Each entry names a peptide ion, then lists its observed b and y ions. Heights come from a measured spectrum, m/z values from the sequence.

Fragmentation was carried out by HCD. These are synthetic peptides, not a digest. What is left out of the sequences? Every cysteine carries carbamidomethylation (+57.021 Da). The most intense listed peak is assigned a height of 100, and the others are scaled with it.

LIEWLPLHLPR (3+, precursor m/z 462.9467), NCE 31
	732.452 <100> [y6]
	366.729 <33> [y6(2+)]
	522.315 <19> [y4]
	272.172 <18> [y2]
	845.536 <15> [y7]
	261.661 <13> [y4(2+)]
	385.256 <11> [y3]
	227.175 <9> [b2]
	423.271 <9> [y7(2+)]
	635.399 <8> [y5]
	318.203 <4> [y5(2+)]
	1031.615 <3> [y8]
	580.832 <3> [y9(2+)]
	175.119 <2> [y1]
	637.374 <1> [y10(2+)]
	542.297 <1> [b4]
	356.218 <1> [b3]
	516.311 <1> [y8(2+)]

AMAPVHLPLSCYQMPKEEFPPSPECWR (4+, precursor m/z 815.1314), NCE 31
	514.735 <100> [y8(2+)]
	931.409 <76> [y7]
	747.324 <48> [y5]
	720.386 <32> [b7]
	374.166 <31> [y5(2+)]
	1028.462 <24> [y8]
	1028.469 <24> [b26(3+)]
	834.356 <22> [y6]
	1041.994 <20> [b18(2+)]
	203.085 <18> [b2]
	175.119 <15> [y1]
	1599.748 <14> [b14]
	1115.528 <12> [b19(2+)]
	466.208 <10> [y7(2+)]
	650.271 <10> [y4]
	274.122 <9> [b3]
	521.229 <8> [y3]
	521.242 <8> [y12(3+)]
	1468.708 <7> [b13]
	607.302 <7> [b6]
	829.885 <7> [y13(2+)]
	930.523 <6> [b9]
	977.473 <5> [b17(2+)]
	1177.586 <5> [b11]
	800.378 <5> [b14(2+)]
	734.857 <4> [b13(2+)]
	361.198 <4> [y2]

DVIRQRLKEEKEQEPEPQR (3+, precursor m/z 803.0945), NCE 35
	400.230 <100> [y3]
	626.326 <85> [y5]
	175.119 <79> [y1]
	215.103 <20> [b2]
	484.288 <10> [b4]
	755.368 <9> [y6]
	634.359 <9> [b10(2+)]
	384.727 <9> [b6(2+)]
	698.407 <9> [b11(2+)]
	762.928 <9> [b12(2+)]
	505.317 <6> [b8(2+)]
	569.838 <5> [b9(2+)]
	303.178 <5> [y2]
	612.346 <4> [b5]
	529.273 <4> [y4]
	328.187 <4> [b3]
	768.448 <2> [b6]
	570.786 <2> [y9(2+)]
	313.666 <1> [y5(2+)]
	441.269 <1> [b7(2+)]

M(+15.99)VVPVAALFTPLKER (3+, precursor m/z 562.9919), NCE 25
	671.398 <100> [y12(2+)]
	720.932 <46> [y13(2+)]
	346.180 <27> [b3]
	247.111 <18> [b2]
	642.393 <6> [y5]
	890.509 <5> [y7]
	770.466 <5> [y14(2+)]
	573.338 <4> [y10(2+)]
	743.441 <4> [y6]
	622.872 <2> [y11(2+)]
	684.375 <2> [b7]
	537.819 <2> [y9(2+)]
	1003.594 <1> [y8]
	321.700 <1> [y5(2+)]
	372.224 <1> [y6(2+)]
	1145.668 <1> [y10]
	175.119 <1> [y1]
	797.459 <1> [b8]
	502.300 <1> [y8(2+)]
	1074.631 <1> [y9]
	445.758 <1> [y7(2+)]
	613.338 <1> [b6]

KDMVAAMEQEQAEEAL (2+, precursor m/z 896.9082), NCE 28
	616.312 <100> [b6]
	747.353 <86> [b7]
	474.238 <58> [b4]
	545.275 <54> [b5]
	876.395 <52> [b8]
	203.139 <51> [y2]
	1133.497 <47> [b10]
	244.129 <42> [b2]
	666.800 <33> [b12(2+)]
	1004.454 <32> [b9]
	1261.555 <32> [b11]
	132.102 <30> [y1]
	1332.592 <26> [b12]
	795.842 <23> [b14(2+)]

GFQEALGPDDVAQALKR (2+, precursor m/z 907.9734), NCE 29
	1169.627 <100> [y11]
	1112.606 <47> [y10]
	1282.711 <33> [y12]
	533.235 <20> [b5]
	1353.749 <15> [y13]
	785.499 <12> [y7]
	333.156 <11> [b3]
	585.317 <11> [y11(2+)]
	462.198 <10> [b4]
	900.526 <10> [y8]
	646.320 <10> [b6]
	677.378 <9> [y13(2+)]
	641.859 <8> [y12(2+)]
	175.119 <7> [y1]
	1482.791 <7> [y14]
	686.431 <7> [y6]
	703.341 <6> [b7]
	205.097 <5> [b2]
	805.928 <5> [y15(2+)]
	487.335 <5> [y4]
	741.899 <4> [y14(2+)]
	556.807 <4> [y10(2+)]
	303.214 <4> [y2]
	615.394 <4> [y5]
	416.298 <4> [y3]
	1015.553 <2> [y9]
	879.463 <1> [y16(2+)]
	1129.516 <1> [b11]
	1030.448 <1> [b10]

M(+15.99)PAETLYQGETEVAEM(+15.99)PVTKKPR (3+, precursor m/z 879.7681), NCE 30
	825.531 <100> [y7]
	989.999 <95> [y17(2+)]
	1097.065 <83> [y19(2+)]
	245.095 <64> [b2]
	908.467 <56> [y16(2+)]
	1161.586 <49> [y20(2+)]
	413.269 <49> [y7(2+)]
	1046.541 <42> [y18(2+)]
	445.175 <38> [b4]
	1172.646 <37> [y10]
	316.133 <36> [b3]
	844.438 <36> [y15(2+)]
	950.429 <31> [b8]
	272.172 <27> [y2]
	822.370 <26> [b7]
	486.787 <24> [y8(2+)]
	400.267 <20> [y3]
	629.409 <19> [y5]

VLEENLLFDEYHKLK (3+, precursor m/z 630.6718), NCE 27
	839.428 <100> [y13(2+)]
	895.970 <37> [y14(2+)]
	213.160 <30> [b2]
	774.906 <19> [y12(2+)]
	1079.552 <14> [y8]
	710.385 <10> [y11(2+)]
	1192.636 <8> [y9]
	932.484 <7> [y7]
	596.822 <7> [y9(2+)]
	540.280 <5> [y8(2+)]
	260.197 <4> [y2]
	817.457 <4> [y6]
	653.364 <4> [y10(2+)]
	388.292 <4> [y3]
	525.351 <3> [y4]
	147.113 <3> [y1]
	688.414 <3> [y5]
	342.202 <2> [b3]
	698.372 <2> [b6]
	1305.720 <1> [y10]
	466.745 <1> [y7(2+)]
	585.288 <1> [b5]
	471.245 <1> [b4]
	811.456 <1> [b7]
	409.232 <1> [y6(2+)]
	872.451 <1> [b14(2+)]
	344.711 <1> [y5(2+)]

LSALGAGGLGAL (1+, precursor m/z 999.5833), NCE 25
	740.430 <100> [b9]
	868.489 <93> [b11]
	615.346 <85> [y8]
	627.346 <84> [b8]
	487.287 <56> [y6]
	797.452 <50> [b10]
	728.430 <43> [y9]
	513.303 <29> [b6]
	799.467 <29> [y10]
	558.325 <29> [y7]
	570.325 <26> [b7]
	442.266 <8> [b5]
	430.266 <7> [y5]
	260.160 <6> [y3]
	272.160 <6> [b3]
	886.499 <6> [y11]
	385.245 <4> [b4]
	373.245 <4> [y4]
	203.139 <1> [y2]
	132.102 <1> [y1]
	201.123 <1> [b2]

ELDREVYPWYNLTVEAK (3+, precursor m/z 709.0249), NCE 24
	905.436 <100> [b7]
	610.819 <84> [y10(2+)]
	937.499 <55> [y8]
	774.436 <49> [y7]
	742.373 <37> [b6]
	501.748 <29> [b8(2+)]
	547.309 <24> [y5]
	692.351 <22> [y11(2+)]
	1220.631 <22> [y10]
	1188.568 <21> [b9]
	676.320 <20> [b10(2+)]
	660.393 <17> [y6]
	594.788 <12> [b9(2+)]
	1123.578 <12> [y9]
	469.253 <12> [y8(2+)]
	453.222 <11> [b7(2+)]
	218.150 <5> [y2]
	941.970 <5> [y15(2+)]
	789.883 <5> [b12(2+)]
	147.113 <5> [y1]
	446.261 <5> [y4]
	733.341 <5> [b11(2+)]
	371.690 <3> [b6(2+)]
	243.134 <3> [b2]